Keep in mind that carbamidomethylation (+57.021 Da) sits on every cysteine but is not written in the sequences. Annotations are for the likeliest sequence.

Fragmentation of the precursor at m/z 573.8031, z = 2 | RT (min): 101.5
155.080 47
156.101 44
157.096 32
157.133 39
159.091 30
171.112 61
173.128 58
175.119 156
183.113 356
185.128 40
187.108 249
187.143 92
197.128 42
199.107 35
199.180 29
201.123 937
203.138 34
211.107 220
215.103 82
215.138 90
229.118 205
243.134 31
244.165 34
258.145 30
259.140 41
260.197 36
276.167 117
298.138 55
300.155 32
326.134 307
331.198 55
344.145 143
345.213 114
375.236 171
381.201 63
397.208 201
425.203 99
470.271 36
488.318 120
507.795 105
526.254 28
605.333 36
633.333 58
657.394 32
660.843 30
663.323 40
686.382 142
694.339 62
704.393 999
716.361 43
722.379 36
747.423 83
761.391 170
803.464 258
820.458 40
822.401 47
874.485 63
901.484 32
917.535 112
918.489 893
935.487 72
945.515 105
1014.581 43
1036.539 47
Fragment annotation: y1 +R (175.12) | y2 +T (276.17) | y3 +V (375.24) | y4 +L (488.32) | y6 +ES (704.39) | y7 +V (803.46) | y8 +D (918.49) | b2 +EV (229.12) | b3 +D (344.15) | y2-17 (259.14) | y6-18 (686.38) | b2-18 (211.11) | b3-18 (326.13) | b4-18 (425.20) | a2 (201.12) | internal VD-28 (187.11) | internal VD (215.10)
Peptide: EVDVESLVTR [0.99]
Modified residues: none; Chemical formula: C48H83N13O19; Mass error: -1.0 ppm; Matched intensity: 63%; Backbone bonds with an ion: 7 of 9; Organism: Aquifex aeolicus

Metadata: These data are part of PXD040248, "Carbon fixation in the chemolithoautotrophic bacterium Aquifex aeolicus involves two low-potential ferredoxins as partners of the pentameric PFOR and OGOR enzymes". The biological material was derived from Aquifex aeolicus. The sample: strain: VF5; material: cells; medium: SME mineral medium with thiosulfate under H2/CO2; time: late exponential phase; extract: total protein extract (5% SDS), S-Trap digestion. Proteins were proteolysed with trypsin. Data were collected with HCD fragmentation on Q Exactive.